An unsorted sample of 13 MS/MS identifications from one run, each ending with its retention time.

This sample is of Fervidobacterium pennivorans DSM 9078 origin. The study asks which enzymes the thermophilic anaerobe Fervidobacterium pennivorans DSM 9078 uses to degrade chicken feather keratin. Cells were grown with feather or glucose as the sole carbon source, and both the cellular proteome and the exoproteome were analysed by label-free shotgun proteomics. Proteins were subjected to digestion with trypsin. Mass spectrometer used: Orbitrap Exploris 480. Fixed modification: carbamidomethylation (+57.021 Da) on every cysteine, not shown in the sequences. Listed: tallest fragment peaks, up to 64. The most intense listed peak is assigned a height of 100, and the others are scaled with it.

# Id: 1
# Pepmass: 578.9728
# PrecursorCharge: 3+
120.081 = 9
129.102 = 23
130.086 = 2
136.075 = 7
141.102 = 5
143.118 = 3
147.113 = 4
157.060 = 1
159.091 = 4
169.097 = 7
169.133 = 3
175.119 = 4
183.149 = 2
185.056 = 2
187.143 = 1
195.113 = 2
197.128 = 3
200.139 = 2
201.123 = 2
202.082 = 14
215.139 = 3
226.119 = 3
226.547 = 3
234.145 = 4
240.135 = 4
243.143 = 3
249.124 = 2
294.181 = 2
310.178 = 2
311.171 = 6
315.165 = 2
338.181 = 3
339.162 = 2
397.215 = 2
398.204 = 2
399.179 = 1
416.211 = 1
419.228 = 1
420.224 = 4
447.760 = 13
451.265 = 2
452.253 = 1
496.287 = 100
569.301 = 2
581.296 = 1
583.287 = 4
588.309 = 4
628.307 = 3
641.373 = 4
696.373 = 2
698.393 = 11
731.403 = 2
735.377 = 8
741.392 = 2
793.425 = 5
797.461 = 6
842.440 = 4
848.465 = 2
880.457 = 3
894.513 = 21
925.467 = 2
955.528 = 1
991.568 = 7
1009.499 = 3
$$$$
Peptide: QGGIIEKESPLYWSK (prob. 0.99)
Peak identities:
ion	m/z
y1	147.113
y2	234.145
y3	420.224
y4	583.287
y5	696.373
y6	793.425
y6++	397.215
y7	880.457
y8	1009.499
y9++	569.301
y1-H2O	129.102
y1-NH3	130.086
b4-H2O	338.181
b5-H2O	451.265
b5-NH3	452.253
b6-NH3	581.296
b8-H2O++	419.228
b9-NH3	925.467
immonium Y	136.075
immonium W	159.091
Retention time: 58.6 min

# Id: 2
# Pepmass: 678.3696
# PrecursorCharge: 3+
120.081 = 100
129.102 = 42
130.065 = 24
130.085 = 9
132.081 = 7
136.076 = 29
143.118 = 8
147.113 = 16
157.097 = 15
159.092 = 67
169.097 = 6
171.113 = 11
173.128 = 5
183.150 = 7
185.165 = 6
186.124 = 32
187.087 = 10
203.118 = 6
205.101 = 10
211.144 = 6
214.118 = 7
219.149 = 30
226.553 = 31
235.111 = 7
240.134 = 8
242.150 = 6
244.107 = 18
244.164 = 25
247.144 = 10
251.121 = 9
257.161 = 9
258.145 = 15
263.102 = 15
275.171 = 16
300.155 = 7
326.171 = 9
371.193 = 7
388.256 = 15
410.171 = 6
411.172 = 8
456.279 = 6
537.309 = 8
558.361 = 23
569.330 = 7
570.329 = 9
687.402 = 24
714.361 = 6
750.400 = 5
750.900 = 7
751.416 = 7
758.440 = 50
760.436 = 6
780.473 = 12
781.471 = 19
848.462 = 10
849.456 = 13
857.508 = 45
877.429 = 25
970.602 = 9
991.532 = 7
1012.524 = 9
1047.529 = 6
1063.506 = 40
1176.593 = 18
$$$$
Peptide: IKVDEEYWIVAEGLLQK (prob. 0.99)
Peak identities:
ion	m/z
y1	147.113
y2	275.171
y3	388.256
y5	558.361
y6	687.402
y7	758.440
y8	857.508
b4	456.279
b6	714.361
b7	877.429
b8	1063.506
b9	1176.593
y1-H2O	129.102
y1-NH3	130.085
y2-H2O	257.161
y2-NH3	258.145
y10-NH3++	570.329
VA-CO internal	143.118
VA internal	171.113
LQ internal	242.150
VAE internal	300.155
AEGL internal	371.193
immonium Y	136.076
immonium W	159.092
Retention time: 94.5 min

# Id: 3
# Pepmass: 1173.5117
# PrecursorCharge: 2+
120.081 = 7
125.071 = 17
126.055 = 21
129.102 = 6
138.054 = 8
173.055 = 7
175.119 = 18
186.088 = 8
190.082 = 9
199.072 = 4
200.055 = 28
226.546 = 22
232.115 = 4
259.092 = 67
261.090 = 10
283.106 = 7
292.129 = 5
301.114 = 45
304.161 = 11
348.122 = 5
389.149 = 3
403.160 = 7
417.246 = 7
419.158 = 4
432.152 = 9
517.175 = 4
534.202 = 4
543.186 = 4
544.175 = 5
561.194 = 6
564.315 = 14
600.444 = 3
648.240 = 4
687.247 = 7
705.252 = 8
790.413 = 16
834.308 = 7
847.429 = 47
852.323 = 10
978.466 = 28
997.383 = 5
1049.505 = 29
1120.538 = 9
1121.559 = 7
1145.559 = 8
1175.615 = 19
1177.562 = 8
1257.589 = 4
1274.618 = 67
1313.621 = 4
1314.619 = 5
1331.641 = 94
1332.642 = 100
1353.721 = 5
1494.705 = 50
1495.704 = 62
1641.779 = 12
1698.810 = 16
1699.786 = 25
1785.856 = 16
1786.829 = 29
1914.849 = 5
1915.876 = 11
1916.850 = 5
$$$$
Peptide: DGQMESGFYGPGAAMGPEFLER (prob. 0.99)
Peak identities:
ion	m/z
y1	175.119
y2	304.161
y3	417.246
y4	564.315
y6	790.413
y7	847.429
y8	978.466
y9	1049.505
y10	1120.538
y11	1177.562
y12	1274.618
y13	1331.641
y14	1494.705
y15	1641.779
y16	1698.810
y17	1785.856
y18	1914.849
b2	173.055
b3	301.114
b4	432.152
b5	561.194
b6	648.240
b7	705.252
b8	852.323
y12-NH3	1257.589
y13-H2O	1313.621
y13-NH3	1314.619
b3-H2O	283.106
b5-H2O	543.186
b5-NH3	544.175
b7-H2O	687.247
b8-H2O	834.308
b9-H2O	997.383
GQ internal	186.088
ME internal	261.090
SGF internal	292.129
MES internal	348.122
QME internal	389.149
immonium F	120.081
y13 iso1	1332.642
y14 iso1	1495.704
Retention time: 91.8 min

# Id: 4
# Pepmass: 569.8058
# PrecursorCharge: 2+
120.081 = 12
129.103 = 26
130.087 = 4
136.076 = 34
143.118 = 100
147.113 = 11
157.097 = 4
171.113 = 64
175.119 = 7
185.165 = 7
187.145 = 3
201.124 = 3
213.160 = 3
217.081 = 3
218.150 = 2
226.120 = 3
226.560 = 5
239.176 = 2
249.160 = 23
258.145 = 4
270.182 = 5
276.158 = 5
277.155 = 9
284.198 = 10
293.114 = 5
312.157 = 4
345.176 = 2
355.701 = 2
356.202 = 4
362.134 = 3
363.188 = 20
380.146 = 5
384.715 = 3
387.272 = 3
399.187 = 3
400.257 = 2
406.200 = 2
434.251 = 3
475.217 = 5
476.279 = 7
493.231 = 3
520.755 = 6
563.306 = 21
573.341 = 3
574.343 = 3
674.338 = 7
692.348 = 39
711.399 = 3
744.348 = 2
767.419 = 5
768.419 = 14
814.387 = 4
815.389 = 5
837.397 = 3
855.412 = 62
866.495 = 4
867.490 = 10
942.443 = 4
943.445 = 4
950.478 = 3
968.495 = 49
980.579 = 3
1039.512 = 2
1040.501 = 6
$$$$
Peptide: AVLYESLSEK (prob. 0.99)
Peak identities:
ion	m/z
y1	147.113
y2	276.158
y3	363.188
y5	563.306
y6	692.348
y7	855.412
y8	968.495
b2	171.113
b3	284.198
y1-H2O	129.103
y1-NH3	130.087
y2-H2O	258.145
y3-H2O	345.176
y6-H2O	674.338
y7-H2O	837.397
y8-H2O	950.478
a2	143.118
VL-CO internal	185.165
SL internal	201.124
VL internal	213.160
ES internal	217.081
LY-CO internal	249.160
LY internal	277.155
YE internal	293.114
YES-H2O internal	362.134
YES internal	380.146
LYE internal	406.200
LYES internal	493.231
immonium Y	136.076
Retention time: 47.0 min

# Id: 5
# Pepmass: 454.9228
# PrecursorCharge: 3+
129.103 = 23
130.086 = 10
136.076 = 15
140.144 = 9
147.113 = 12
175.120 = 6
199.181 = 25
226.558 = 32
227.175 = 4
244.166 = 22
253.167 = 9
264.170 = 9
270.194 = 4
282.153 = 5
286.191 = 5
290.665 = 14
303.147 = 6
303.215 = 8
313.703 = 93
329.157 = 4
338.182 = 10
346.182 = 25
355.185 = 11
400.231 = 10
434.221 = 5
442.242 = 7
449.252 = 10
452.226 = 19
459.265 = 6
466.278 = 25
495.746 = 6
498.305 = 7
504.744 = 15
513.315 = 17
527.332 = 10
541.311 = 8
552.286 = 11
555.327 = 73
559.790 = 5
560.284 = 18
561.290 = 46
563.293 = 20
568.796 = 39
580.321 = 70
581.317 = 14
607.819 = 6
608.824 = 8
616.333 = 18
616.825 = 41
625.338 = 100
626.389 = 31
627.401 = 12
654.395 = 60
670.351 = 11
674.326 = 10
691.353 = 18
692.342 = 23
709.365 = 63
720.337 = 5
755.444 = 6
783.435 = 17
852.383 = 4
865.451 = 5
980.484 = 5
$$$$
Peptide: IIRDGVENYRK (prob. 0.99)
Peak identities:
ion	m/z
y1	147.113
y2	303.215
y3	466.278
y4	580.321
y4++	290.665
y5	709.365
y5++	355.185
y7	865.451
y8	980.484
y9++	568.796
y10++	625.338
b2	227.175
b4	498.305
b5	555.327
b6	654.395
b7	783.435
b10++	608.824
y1-H2O	129.103
y1-NH3	130.086
y2-NH3	286.191
y4-NH3	563.293
y4-NH3++	282.153
y5-H2O	691.353
y5-NH3	692.342
y5-H2O++	346.182
y9-H2O++	559.790
y9-NH3++	560.284
y10-H2O++	616.333
y10-NH3++	616.825
a2	199.181
a5	527.332
a7	755.444
IR internal	270.194
RDG internal	329.157
IRDG internal	442.242
immonium Y	136.076
Retention time: 18.5 min

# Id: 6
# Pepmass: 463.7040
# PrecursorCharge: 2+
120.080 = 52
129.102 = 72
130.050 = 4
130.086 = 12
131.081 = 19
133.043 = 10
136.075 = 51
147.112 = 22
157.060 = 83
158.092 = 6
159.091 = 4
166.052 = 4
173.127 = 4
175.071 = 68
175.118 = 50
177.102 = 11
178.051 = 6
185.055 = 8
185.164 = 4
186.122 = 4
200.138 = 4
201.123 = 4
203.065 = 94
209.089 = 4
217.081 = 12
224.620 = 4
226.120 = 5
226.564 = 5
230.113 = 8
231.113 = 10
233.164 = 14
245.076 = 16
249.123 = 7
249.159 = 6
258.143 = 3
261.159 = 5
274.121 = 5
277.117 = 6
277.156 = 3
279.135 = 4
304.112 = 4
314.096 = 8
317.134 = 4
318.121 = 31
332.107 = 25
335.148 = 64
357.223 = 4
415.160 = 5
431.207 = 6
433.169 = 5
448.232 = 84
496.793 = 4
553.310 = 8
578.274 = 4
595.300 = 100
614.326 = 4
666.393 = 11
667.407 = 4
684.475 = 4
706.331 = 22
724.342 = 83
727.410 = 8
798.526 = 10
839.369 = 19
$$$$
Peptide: SDEFICR (prob. 0.99)
Peak identities:
ion	m/z
y1	175.118
y2	335.148
y3	448.232
y4	595.300
y5	724.342
y6	839.369
b2	203.065
b3	332.107
y1-NH3	158.092
y2-NH3	318.121
y3-NH3	431.207
y4-NH3	578.274
y5-H2O	706.331
b2-H2O	185.055
b3-H2O	314.096
a2	175.071
a3	304.112
DE-CO internal	217.081
FI-CO internal	233.164
DE internal	245.076
EF-CO internal	249.123
FI internal	261.159
IC internal	274.121
EF internal	277.117
immonium F	120.080
immonium C(cam)	133.043
Retention time: 31.4 min

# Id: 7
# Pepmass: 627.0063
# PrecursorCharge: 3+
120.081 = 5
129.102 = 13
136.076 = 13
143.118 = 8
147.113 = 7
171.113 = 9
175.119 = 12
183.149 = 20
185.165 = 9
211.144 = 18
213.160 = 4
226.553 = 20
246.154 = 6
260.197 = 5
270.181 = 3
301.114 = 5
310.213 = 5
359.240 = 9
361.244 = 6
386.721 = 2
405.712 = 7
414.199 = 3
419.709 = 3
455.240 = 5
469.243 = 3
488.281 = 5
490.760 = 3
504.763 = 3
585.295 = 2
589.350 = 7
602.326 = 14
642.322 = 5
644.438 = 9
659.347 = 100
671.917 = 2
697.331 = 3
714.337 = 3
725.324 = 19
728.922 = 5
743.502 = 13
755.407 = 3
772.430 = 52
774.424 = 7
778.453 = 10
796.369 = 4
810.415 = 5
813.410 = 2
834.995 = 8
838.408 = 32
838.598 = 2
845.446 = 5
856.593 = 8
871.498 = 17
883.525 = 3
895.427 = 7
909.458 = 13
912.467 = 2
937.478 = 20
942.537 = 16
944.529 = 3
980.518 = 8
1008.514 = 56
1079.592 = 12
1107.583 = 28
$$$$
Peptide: YFREEIVAVLGNELAR (prob. 0.99)
Peak identities:
ion	m/z
y1	175.119
y2	246.154
y3	359.240
y4	488.281
y5	602.326
y6	659.347
y7	772.430
y7++	386.721
y8	871.498
y9	942.537
b5	725.324
b6	838.408
b6++	419.709
b7	937.478
b7++	469.243
b8	1008.514
b8++	504.763
b9	1107.583
y5-NH3	585.295
y6-NH3	642.322
y7-NH3	755.407
a5	697.331
a6	810.415
a8	980.518
a9	1079.592
VA-CO internal	143.118
VA internal	171.113
IV-CO internal	185.165
IV internal	213.160
VAV internal	270.181
GNE internal	301.114
LGNE internal	414.199
immonium F	120.081
immonium Y	136.076
Retention time: 85.7 min

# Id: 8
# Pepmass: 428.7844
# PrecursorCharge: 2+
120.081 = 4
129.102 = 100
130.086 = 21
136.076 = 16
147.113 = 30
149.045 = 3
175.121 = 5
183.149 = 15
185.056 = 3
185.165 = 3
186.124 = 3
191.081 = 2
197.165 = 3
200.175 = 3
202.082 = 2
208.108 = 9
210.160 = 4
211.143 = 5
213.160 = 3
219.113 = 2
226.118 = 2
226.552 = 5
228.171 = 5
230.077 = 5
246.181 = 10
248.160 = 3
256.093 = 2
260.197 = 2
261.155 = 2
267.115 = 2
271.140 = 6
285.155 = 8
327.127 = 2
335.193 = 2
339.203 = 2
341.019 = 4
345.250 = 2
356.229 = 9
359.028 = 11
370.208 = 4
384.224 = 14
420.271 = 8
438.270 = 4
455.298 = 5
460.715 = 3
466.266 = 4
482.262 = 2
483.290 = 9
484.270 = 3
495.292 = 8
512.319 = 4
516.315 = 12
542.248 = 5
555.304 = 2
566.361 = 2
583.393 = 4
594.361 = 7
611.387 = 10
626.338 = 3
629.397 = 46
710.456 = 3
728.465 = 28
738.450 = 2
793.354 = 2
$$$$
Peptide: KVLGNVVK (prob. 0.99)
Peak identities:
ion	m/z
y1	147.113
y2	246.181
y3	345.250
y5	516.315
y6	629.397
y7	728.465
b2	228.171
b5	512.319
b6	611.387
b7	710.456
y1-H2O	129.102
y1-NH3	130.086
b2-H2O	210.160
b2-NH3	211.143
b5-NH3	495.292
b6-NH3	594.361
a2	200.175
a6	583.393
parent-NH3++	420.271
VL-CO internal	185.165
VL internal	213.160
GNV internal	271.140
LGN internal	285.155
GNVV internal	370.208
VLGN internal	384.224
Retention time: 19.9 min

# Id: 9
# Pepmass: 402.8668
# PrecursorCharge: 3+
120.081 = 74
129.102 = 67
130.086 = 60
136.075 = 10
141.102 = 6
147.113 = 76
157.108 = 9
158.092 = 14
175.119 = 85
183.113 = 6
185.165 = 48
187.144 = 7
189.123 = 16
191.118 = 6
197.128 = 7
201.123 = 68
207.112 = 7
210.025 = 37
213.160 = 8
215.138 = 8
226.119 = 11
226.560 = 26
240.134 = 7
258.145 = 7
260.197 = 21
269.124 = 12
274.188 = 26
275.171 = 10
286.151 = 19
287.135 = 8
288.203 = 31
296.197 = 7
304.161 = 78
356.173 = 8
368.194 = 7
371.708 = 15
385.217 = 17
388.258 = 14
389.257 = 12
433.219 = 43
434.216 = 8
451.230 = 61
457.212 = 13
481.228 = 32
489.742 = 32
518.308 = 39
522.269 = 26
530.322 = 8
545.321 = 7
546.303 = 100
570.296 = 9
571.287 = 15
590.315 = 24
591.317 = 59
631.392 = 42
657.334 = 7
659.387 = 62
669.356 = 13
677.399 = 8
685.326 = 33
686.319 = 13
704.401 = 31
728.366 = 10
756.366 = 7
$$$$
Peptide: DIREGNAFER (prob. 0.99)
Peak identities:
ion	m/z
y1	175.119
y2	304.161
y3	451.230
y3++	226.119
y4	522.269
y8++	489.742
b3	385.217
b5	571.287
b6	685.326
b7	756.366
y1-H2O	157.108
y1-NH3	158.092
y2-H2O	286.151
y2-NH3	287.135
y3-H2O	433.219
y8-NH3++	481.228
b3-NH3	368.194
a2	201.123
a6	657.334
a7	728.366
REGN internal	457.212
immonium F	120.081
Retention time: 27.8 min

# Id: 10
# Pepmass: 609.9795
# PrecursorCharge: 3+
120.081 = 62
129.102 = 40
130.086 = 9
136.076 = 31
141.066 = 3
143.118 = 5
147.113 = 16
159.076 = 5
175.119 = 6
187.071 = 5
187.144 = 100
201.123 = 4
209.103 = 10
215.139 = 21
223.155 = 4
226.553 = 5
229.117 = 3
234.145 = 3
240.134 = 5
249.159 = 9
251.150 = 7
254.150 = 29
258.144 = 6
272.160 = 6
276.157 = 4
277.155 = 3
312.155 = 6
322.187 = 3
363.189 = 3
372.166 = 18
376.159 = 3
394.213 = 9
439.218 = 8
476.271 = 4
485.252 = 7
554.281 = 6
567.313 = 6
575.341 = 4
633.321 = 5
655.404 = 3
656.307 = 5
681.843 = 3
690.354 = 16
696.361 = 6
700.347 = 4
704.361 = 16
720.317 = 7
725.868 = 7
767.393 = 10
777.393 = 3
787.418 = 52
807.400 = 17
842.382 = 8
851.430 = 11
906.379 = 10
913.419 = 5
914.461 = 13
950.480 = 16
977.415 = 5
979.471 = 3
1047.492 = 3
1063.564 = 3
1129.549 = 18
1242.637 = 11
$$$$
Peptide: TLYAHLSQFAEKYEK (prob. 0.99)
Peak identities:
ion	m/z
y1	147.113
y2	276.157
y3	439.218
y4	567.313
y5	696.361
y6	767.393
y9	1129.549
y10	1242.637
y11++	690.354
y12++	725.868
y13++	807.400
b2	215.139
y1-H2O	129.102
y1-NH3	130.086
y2-H2O	258.144
y11-NH3++	681.843
a2	187.144
parent++	914.461
LS internal	201.123
AH internal	209.103
HL-CO internal	223.155
LY-CO internal	249.159
HL internal	251.150
LY internal	277.155
AHL internal	322.187
YAH internal	372.166
LYAH internal	485.252
immonium F	120.081
immonium Y	136.076
Likely interfering peptide: KFLEDAFAGESMAHM(ox)K [z=3] - b5 633.321, b6 704.361, y6 720.317, b7 851.430, y8 906.379, y9 977.415
Retention time: 57.0 min

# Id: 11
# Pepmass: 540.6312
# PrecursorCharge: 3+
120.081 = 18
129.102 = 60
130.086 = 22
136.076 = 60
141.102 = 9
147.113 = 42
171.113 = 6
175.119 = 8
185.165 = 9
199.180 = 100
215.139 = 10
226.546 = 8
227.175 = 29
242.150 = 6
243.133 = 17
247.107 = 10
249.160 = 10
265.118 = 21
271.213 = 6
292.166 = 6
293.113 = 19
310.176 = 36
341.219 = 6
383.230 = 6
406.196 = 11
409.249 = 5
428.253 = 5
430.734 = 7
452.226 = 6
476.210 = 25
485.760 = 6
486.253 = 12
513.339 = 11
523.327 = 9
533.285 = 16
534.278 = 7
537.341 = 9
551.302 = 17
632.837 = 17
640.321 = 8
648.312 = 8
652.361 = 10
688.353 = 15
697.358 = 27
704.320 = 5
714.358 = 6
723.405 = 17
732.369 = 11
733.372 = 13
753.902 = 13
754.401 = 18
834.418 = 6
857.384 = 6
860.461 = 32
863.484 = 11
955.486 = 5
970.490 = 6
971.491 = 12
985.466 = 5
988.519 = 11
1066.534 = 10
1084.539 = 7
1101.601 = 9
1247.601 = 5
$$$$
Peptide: LLEYLQHADKVYK (prob. 0.99)
Peak identities:
ion	m/z
y1	147.113
y2	310.176
y3	409.249
y4	537.341
y5	652.361
y6	723.405
y7	860.461
y7++	430.734
y8	988.519
y9	1101.601
y9++	551.302
y10++	632.837
y11++	697.358
y12++	753.902
b2	227.175
y1-H2O	129.102
y1-NH3	130.086
y2-H2O	292.166
y8-NH3	971.491
y8-H2O++	485.760
y8-NH3++	486.253
y11-H2O++	688.353
a2	199.180
LE-CO internal	215.139
LQ internal	242.150
LE internal	243.133
EY-CO internal	265.118
EY internal	293.113
LEY internal	406.196
HADK internal	452.226
immonium Y	136.076
y12++ iso1	754.401
Retention time: 49.7 min

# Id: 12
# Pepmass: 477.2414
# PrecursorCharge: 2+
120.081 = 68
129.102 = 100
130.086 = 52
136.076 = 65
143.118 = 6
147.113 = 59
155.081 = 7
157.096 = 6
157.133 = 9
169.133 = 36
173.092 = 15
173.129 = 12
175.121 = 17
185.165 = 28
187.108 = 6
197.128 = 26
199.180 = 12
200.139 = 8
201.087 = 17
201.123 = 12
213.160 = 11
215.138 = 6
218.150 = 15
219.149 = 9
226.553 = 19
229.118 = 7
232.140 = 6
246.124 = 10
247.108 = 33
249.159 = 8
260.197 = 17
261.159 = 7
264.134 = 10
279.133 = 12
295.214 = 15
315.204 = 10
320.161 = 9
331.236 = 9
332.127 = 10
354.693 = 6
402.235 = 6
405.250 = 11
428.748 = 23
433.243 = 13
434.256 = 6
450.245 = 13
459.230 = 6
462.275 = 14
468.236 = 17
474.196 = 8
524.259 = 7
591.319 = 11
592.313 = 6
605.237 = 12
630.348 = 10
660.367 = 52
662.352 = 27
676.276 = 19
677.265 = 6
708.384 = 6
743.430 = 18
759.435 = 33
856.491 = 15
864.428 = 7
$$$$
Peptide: QYAEMALK (prob. 0.99)
Peak identities:
ion	m/z
y1	147.113
y2	260.197
y3	331.236
y4	462.275
y5	591.319
y6	662.352
y1-H2O	129.102
y1-NH3	130.086
b4-H2O	474.196
b5-H2O	605.237
b6-H2O	676.276
b6-NH3	677.265
a2	264.134
parent-H2O++	468.236
AEM internal	332.127
immonium Y	136.076
Retention time: 36.0 min

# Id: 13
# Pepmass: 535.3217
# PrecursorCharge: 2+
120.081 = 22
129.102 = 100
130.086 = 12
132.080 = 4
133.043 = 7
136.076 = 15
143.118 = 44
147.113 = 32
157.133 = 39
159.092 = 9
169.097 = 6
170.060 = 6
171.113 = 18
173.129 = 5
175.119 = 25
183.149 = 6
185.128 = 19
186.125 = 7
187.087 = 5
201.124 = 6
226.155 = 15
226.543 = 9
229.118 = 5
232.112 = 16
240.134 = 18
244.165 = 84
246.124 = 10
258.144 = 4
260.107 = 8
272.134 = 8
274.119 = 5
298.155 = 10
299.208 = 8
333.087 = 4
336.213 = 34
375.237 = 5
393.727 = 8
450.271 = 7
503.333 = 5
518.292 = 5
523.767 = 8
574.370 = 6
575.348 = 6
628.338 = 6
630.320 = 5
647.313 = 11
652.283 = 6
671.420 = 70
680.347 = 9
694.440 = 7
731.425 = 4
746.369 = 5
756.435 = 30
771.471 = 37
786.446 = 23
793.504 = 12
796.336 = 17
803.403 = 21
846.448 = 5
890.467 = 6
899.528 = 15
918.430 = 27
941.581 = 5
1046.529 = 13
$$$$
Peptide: GIIDPAKVTR (prob. 0.99)
Peak identities:
ion	m/z
y1	175.119
y3	375.237
y4	503.333
y5	574.370
y6	671.420
y6++	336.213
y7	786.446
y7++	393.727
y8	899.528
y8++	450.271
b2	171.113
a2	143.118
Likely interfering peptide: KGIPVVITSR [z=2] - b2 186.125, b3 299.208, y5 575.348, y7 771.471, y9 941.581
Retention time: 33.9 min